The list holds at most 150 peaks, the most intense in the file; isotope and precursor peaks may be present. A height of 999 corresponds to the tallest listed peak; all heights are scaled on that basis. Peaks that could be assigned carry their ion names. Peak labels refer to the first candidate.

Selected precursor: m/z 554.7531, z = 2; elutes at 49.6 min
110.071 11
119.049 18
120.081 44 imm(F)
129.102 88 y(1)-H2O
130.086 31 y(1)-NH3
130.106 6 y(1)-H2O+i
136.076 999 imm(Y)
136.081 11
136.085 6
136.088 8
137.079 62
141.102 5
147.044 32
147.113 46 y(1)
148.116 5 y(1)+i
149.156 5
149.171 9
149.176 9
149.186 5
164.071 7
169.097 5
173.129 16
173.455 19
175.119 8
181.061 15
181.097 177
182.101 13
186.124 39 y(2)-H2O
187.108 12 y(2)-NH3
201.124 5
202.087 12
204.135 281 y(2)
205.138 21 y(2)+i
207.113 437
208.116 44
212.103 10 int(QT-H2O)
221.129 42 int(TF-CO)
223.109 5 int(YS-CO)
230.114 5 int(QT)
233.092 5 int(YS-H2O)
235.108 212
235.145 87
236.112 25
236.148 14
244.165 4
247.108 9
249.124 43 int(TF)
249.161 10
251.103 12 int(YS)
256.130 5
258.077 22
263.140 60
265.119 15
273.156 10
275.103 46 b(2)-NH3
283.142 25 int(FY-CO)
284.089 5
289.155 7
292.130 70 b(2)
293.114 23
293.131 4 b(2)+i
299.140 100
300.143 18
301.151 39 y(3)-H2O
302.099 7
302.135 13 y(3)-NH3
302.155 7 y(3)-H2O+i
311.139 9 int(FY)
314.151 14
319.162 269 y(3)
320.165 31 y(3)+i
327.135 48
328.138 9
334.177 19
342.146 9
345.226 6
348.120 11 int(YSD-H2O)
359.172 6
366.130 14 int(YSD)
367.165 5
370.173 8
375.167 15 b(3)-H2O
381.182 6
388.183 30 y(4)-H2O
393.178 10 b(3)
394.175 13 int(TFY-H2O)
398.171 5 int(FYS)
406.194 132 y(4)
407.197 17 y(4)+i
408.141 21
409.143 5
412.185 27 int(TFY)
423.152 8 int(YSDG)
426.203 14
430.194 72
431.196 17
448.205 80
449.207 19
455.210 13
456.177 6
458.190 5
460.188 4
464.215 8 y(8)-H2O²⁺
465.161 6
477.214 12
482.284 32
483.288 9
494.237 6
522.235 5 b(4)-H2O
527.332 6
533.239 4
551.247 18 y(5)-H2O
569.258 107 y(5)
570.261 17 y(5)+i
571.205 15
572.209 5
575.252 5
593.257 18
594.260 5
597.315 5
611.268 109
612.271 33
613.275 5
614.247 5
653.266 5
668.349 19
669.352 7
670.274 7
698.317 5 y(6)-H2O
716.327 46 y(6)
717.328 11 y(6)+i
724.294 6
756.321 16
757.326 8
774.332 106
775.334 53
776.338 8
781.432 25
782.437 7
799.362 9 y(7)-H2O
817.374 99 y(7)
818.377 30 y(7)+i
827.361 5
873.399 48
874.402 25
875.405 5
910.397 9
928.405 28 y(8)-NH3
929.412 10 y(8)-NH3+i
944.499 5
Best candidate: YQTFYSDGK [firm]
PTMs: none
Formula: C51H69N11O17
Mass error: +3.9 ppm
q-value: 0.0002
Organism: Fusobacterium nucleatum
Stretches of unproven order: Y1-Q2

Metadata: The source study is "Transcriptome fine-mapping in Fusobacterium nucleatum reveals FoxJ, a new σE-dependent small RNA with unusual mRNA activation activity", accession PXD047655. The origin of the sample is Fusobacterium nucleatum subsp. nucleatum ATCC 23726. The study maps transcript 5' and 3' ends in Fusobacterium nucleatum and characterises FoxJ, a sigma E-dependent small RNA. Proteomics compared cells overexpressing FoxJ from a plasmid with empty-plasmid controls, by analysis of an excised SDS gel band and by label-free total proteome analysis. Digestion enzyme: trypsin. Instrument: Orbitrap Fusion; fragmentation: HCD.